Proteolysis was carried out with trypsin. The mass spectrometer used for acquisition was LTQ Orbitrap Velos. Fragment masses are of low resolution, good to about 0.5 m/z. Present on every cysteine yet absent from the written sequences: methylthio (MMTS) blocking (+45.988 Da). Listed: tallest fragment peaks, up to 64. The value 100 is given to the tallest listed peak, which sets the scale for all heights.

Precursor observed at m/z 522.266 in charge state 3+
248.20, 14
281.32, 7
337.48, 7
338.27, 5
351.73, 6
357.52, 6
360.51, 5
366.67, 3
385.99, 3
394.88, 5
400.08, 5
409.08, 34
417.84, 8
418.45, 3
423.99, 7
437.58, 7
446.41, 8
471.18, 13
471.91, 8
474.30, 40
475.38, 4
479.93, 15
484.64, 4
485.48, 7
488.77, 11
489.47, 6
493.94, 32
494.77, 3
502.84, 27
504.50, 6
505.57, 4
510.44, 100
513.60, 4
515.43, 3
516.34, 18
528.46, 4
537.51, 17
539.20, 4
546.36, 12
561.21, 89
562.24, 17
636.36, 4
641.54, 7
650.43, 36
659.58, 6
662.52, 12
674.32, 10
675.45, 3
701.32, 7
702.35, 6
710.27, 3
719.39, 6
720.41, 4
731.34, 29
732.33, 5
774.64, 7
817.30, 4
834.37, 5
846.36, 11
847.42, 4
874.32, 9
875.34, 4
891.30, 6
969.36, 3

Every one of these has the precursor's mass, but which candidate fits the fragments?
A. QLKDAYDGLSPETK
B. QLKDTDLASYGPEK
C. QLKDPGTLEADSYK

A, QLKDAYDGLSPETK. How many b and y ions does each candidate match? 23 for A, 4 for B and 3 for C.

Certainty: 99%
Labelled peaks:
y2 248.20
b7(2+) 417.84
b8(2+) 446.41
y4 474.30
y4 M+1 475.38
y13(3+) 479.93
b9-H2O(2+) 493.94
b9(2+) 502.84
prec-H2O(3+) 516.34
b10-H2O(2+) 537.51
b5-NH3 539.20
b10(2+) 546.36
y5 561.21
y5 M+1 562.24
b12-H2O(2+) 650.43
y12(2+) 662.52
y6 674.32
y6 M+1 675.45
b6 719.39
b6 M+1 720.41
y7 731.34
y7 M+1 732.33
b7 834.37
y8 846.36
y8 M+1 847.42
b8-NH3 874.32
b8-NH3 M+1 875.34
b8 891.30